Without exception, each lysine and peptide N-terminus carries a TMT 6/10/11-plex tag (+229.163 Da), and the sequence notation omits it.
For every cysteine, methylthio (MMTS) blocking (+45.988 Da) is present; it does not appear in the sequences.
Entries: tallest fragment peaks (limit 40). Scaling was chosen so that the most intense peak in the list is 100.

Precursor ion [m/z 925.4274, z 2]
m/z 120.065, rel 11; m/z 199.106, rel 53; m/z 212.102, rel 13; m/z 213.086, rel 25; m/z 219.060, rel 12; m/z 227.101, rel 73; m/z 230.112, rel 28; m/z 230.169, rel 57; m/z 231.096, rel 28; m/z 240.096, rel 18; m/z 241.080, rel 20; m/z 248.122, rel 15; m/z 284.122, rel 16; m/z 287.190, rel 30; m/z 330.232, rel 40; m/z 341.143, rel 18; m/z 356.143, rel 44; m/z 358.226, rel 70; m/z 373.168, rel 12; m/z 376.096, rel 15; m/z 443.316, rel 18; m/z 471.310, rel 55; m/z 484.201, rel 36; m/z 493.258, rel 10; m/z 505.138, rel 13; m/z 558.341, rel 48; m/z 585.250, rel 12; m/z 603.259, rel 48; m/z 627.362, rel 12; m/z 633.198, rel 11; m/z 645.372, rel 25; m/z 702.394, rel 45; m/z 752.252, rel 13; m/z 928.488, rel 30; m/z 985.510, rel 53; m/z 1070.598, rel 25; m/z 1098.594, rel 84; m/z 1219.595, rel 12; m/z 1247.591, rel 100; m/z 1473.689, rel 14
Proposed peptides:
* GALSSGPEGLCPEEQT: 0.99
Mass error: -1.8 ppm
Explained intensity: 90%
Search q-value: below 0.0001
Protein's organism: Rattus norvegicus
Order not fixed by the main ion series: P7-E8, P12-E13
Annotated peaks: {"y(1)": 120.065, "y(2)": 248.122, "y(5)": 603.259, "y(6)": 752.252, "b(1)": 287.190, "b(2)": 358.226, "b(3)": 471.310, "b(4)": 558.341, "b(5)": 645.372, "b(6)": 702.394, "b(8)": 928.488, "b(9)": 985.510, "b(10)": 1098.594, "b(11)": 1247.591, "b(13)": 1473.689, "y(2)-H2O": 230.112, "y(2)-NH3": 231.096, "y(5)-H2O": 585.250, "b(5)-H2O": 627.362, "a(2)": 330.232, "a(3)": 443.316, "a(10)": 1070.598, "a(11)": 1219.595, "internal PE-CO": 199.106, "internal PE": 227.101, "internal GPE": 284.122, "internal GPEG": 341.143, "internal PEE": 356.143, "internal CPE": 376.096, "internal PEEQ": 484.201, "internal CPEE": 505.138, "intact tag": 230.169}

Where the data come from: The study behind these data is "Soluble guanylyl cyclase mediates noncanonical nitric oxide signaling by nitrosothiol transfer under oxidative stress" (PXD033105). The study covers Mus musculus and Rattus norvegicus. Proteolysis was carried out with trypsin. The peptides were measured on Q Exactive HF.